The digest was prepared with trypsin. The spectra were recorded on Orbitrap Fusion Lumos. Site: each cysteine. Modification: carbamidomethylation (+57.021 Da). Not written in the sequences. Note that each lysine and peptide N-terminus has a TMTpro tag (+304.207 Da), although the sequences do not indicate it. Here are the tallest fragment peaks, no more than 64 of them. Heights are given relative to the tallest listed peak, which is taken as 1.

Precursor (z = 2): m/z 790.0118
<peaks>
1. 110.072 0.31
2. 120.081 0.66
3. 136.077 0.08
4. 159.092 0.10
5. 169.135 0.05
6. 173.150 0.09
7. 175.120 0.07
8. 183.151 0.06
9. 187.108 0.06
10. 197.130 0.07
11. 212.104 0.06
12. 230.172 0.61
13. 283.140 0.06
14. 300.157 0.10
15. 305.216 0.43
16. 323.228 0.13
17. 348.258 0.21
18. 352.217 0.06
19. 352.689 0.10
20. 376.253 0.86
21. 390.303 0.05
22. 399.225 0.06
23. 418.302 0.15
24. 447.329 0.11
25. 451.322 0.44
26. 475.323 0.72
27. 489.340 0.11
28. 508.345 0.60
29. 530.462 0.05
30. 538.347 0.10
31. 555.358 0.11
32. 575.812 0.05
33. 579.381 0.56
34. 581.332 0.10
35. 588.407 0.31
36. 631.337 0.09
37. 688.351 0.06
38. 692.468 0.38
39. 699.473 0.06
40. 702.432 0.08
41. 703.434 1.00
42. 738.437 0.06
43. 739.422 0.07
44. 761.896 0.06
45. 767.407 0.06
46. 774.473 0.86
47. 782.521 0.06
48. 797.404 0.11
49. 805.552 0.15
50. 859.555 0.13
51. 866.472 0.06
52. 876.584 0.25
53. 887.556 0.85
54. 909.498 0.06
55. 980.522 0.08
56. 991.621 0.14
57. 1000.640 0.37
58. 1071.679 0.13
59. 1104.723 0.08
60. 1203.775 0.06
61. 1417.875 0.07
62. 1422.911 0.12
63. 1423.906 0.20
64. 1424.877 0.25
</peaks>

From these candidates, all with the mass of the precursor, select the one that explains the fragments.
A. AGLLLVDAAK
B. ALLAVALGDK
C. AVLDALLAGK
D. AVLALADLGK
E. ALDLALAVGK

Result: C, AVLDALLAGK. b and y ions matched in the spectrum: 3 for A, 4 for B, 16 for C, 8 for D and 6 for E.

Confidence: confident, 99%
Fragment annotation: {"b4": 703.434, "b5": 774.473, "b1": 376.253, "b6": 887.556, "b2": 475.323, "y2": 508.345, "y3": 579.381, "y1": 451.322, "cleaved tag": 305.216, "y4": 692.468, "b7": 1000.640, "b3": 588.407, "y6": 876.584, "a1": 348.258, "y5": 805.552, "y7": 991.621, "b8": 1071.679, "y6-NH3": 859.555, "a2": 447.329, "internal LDA": 300.157, "internal VLDA": 399.225, "y9": 1203.775}